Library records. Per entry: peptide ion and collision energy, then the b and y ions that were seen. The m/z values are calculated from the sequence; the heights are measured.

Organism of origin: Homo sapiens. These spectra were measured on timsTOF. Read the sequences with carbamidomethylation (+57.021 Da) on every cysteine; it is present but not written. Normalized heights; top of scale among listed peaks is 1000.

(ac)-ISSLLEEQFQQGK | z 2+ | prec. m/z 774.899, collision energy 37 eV
{330.166, 495} b3
{332.193, 1000} y3
{443.250, 485} b4
{460.251, 578} y4
{556.334, 311} b5
{607.320, 680} y5
{685.377, 350} b6
{735.378, 704} y6
{864.421, 330} y7
{993.464, 942} y8
{1089.546, 281} b9
{1106.548, 650} y9
{1219.632, 248} y10
{1306.664, 286} y11
{1345.663, 262} b11
{1393.696, 204} y12

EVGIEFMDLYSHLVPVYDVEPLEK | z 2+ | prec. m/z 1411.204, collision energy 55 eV
{486.292, 538} y4
{615.335, 1000} y5
{714.403, 785} y6
{829.430, 634} y7
{1188.615, 624} y10
{1284.582, 484} b11
{1633.793, 409} b14

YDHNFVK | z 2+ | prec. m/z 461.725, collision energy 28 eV
{246.181, 178} y2
{279.098, 115} b2
{393.250, 212} y3
{416.156, 251} b3
{507.293, 456} y4
{530.199, 600} b4
{644.352, 686} y5
{677.268, 1000} b5
{759.378, 317} y6
{776.336, 92} b6

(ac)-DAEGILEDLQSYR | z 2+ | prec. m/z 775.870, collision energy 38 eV
{229.082, 142} b2
{338.182, 251} y2
{358.124, 318} b3
{415.146, 1000} b4
{425.214, 306} y3
{528.230, 112} b5
{553.273, 179} y4
{641.314, 291} b6
{666.357, 188} y5
{781.384, 136} y6
{885.384, 212} b8
{910.427, 245} y7
{1023.511, 730} y8
{1136.595, 139} y9
{1193.616, 124} y10
{1322.659, 188} y11

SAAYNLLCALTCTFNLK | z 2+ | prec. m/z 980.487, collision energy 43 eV
{374.240, 920} y3
{393.177, 688} b4
{507.220, 384} b5
{620.304, 888} b6
{622.356, 448} y5
{733.388, 512} b7
{782.387, 816} y6
{883.434, 432} y7
{964.456, 312} b9
{996.518, 1000} y8
{1067.555, 424} y9
{1077.540, 264} b10
{1178.587, 272} b11
{1227.586, 344} y10
{1338.618, 496} b12
{1340.670, 640} y11
{1567.797, 264} y13

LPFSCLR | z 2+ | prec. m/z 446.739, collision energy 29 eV
{288.203, 590} y2
{448.234, 575} y3
{535.266, 500} y4
{605.275, 452} b5
{682.334, 1000} y5
{779.387, 739} y6

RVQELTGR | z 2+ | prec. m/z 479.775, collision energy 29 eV
{384.235, 727} b3
{446.272, 933} y4
{513.278, 267} b4
{575.315, 570} y5
{626.362, 661} b5
{703.373, 255} y6
{727.410, 455} b6
{784.431, 382} b7
{802.442, 1000} y7

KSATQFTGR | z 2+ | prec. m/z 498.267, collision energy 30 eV
{216.134, 156} b2
{333.188, 246} y3
{388.219, 190} b4
{480.257, 123} y4
{516.278, 97} b5
{608.315, 100} y5
{663.346, 218} b6
{709.363, 95} y6
{764.394, 190} b7
{780.400, 770} y7
{821.415, 104} b8
{867.432, 1000} y8

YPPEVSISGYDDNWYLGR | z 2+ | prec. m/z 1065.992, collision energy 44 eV
{261.123, 646} b2
{345.224, 682} y3
{487.219, 609} b4
{508.288, 1000} y4
{586.287, 536} b5
{786.403, 455} b7
{808.410, 600} y6
{873.435, 418} b8
{923.437, 482} y7
{1093.520, 336} b10
{1201.527, 727} y9
{1258.549, 973} y10
{1345.581, 382} y11
{1437.617, 455} b13

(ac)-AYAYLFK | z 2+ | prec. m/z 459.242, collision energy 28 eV
{277.118, 252} b2
{294.181, 535} y2
{348.155, 441} b3
{407.265, 1000} y3
{570.329, 940} y4
{641.366, 223} y5
{804.429, 490} y6